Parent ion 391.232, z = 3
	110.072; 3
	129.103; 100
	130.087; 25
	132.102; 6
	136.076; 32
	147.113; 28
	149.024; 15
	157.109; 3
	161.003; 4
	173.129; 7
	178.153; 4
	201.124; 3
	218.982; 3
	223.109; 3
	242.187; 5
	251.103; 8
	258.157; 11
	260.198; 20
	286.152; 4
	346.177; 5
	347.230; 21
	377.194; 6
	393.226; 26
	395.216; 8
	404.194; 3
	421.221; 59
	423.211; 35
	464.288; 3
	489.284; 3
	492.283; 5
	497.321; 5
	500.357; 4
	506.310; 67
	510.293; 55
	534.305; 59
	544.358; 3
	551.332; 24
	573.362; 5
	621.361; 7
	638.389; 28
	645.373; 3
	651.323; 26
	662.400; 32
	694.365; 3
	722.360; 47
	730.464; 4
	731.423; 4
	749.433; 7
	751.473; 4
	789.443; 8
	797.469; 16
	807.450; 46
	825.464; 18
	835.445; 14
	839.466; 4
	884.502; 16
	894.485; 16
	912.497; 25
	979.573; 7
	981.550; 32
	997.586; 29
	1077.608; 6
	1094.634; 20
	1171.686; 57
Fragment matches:
m/z 147.113: y_1
m/z 260.198: y_2
m/z 347.230: y_3
m/z 510.293: y_4
m/z 638.389: y_5
m/z 751.473: y_6
m/z 258.157: b_2
m/z 421.221: b_3
m/z 534.305: b_4
m/z 662.400: b_5
m/z 825.464: b_6
m/z 912.497: b_7
m/z 129.103: y_1-H2O
m/z 130.087: y_1-NH3
m/z 242.187: y_2-H2O
m/z 492.283: y_4-H2O
m/z 621.361: y_5-NH3
m/z 404.194: b_3-NH3
m/z 645.373: b_5-NH3
m/z 807.450: b_6-H2O
m/z 894.485: b_7-H2O
m/z 393.226: a_3
m/z 506.310: a_4
m/z 797.469: a_6
m/z 884.502: a_7
m/z 1171.686: precursor
m/z 173.129: internal SI-CO
m/z 201.124: internal SI
m/z 223.109: internal YS-CO
m/z 251.103: internal YS
m/z 136.076: imm. Y
Suggested sequence: RTYLKYSIK - secure
Share of listed intensity explained: 69%
Backbone bonds with an ion: 7 of 8
From protein: Histone H1.10 (H1-10, Q92522)
Position in protein: 86-94
Observed mass: 1170.674 Da

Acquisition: Sample: Homo sapiens. The sample: strain: ECN90 beta-cell line; material: pancreatic beta cells; treatment: interferon-alpha; fraction: odd HPLC fractions pool. These are peptides measured without any protease digest. Spectra from Q Exactive HF.